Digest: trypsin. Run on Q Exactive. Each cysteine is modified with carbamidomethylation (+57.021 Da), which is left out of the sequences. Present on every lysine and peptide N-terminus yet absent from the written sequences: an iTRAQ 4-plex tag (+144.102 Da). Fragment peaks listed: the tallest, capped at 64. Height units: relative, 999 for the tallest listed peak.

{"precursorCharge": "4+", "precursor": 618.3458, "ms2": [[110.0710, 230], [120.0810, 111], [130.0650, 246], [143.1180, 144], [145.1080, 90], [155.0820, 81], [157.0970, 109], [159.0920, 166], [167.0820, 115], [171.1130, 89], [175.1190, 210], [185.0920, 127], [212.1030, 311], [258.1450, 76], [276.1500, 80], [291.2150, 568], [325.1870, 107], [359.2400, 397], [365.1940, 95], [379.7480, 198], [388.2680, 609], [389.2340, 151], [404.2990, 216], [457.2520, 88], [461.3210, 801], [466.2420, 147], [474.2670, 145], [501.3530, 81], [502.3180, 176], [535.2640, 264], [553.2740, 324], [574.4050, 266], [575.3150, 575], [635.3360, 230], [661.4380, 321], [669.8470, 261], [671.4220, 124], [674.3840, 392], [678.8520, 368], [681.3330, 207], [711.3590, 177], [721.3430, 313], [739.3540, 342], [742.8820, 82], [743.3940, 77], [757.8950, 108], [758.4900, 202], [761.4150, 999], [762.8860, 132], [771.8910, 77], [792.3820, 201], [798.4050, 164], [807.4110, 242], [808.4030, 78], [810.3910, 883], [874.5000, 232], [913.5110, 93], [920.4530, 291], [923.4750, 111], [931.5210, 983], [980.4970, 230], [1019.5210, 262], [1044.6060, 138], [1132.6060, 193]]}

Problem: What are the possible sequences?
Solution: MLISSEDVLHSWAVPSLGLK - very high, 99%

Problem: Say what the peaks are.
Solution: 461.32 [y3] | 291.22 [y1] | 678.85 [b11²⁺] | 661.44 [y5] | 920.45 [b7] | 574.41 [y4] | 1019.52 [b8] | 669.85 [b11-H2O²⁺] | 807.41 [b13²⁺] | 110.07 [imm(H)] | 635.34 [b10²⁺] | 404.30 [y2] | 758.49 [y6] | 379.75 [y6²⁺] | 1132.61 [b9] | 502.32 [b3] | 159.09 [imm(W)] | 798.41 [b13-H2O²⁺] | 389.23 [b2] | 762.89 [b12-H2O²⁺] | 145.11 [whole tag] | 276.15 [b1] | 771.89 [b12²⁺] | 258.15 [SLG internal]

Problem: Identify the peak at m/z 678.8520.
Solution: At m/z 678.8520 the ion is b11²⁺, which denotes the first 11 residues (MLISSEDVLHS), charge 2+.